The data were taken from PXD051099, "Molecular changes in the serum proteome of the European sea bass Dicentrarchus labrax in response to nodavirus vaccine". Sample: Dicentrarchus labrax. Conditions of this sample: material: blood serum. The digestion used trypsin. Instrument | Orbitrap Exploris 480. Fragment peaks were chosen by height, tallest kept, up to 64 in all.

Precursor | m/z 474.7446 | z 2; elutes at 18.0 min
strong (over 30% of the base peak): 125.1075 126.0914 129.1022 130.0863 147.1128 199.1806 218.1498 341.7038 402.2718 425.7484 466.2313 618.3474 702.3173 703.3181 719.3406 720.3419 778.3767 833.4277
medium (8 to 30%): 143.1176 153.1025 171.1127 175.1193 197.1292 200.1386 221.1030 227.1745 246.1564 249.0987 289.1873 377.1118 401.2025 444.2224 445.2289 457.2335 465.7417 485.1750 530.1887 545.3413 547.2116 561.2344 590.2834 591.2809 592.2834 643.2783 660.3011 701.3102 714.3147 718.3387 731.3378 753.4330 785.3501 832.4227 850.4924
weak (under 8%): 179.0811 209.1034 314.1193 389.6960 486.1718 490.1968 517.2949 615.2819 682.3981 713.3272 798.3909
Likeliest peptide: [+42.0106]-KC[+57.0215]TDLAAK - 90%
Modifications: acetylation on the N-terminus and carbamidomethylation on C2 | Molecular formula: C39H69N11O14S | Theoretical neutral mass: 947.4746 Da | Mass error: +0.0 ppm | Matched intensity: 50% | Bonds covered: 7 of 7 | Stretches of unproven order: none
Annotation: y1+ (147.1128); y1-H2O+ (129.1022); precursor-NH3++ (466.2313); y7+ (778.3767); y2+ (218.1498); y1-NH3+ (130.0863); y6+ (618.3474); y4+ (402.2718); b1+ (171.1127); b6-NH3+ (714.3147); b6+ (731.3378); y3+ (289.1873); b4+ (547.2116); b4-NH3+ (530.1887); b5+ (660.3011); b5-NH3+ (643.2783); precursor-H2O++ (465.7417); y2-H2O+ (200.1386); int. C[+57.0215]TD (377.1118); b7-NH3+ (785.3501); int. TDLA (401.2025); a1+ (143.1176); b2-NH3+ (314.1193); y7++ (389.6960); int. C[+57.0215]TDL (490.1968); b6-H2O+ (713.3272); y5+ (517.2949)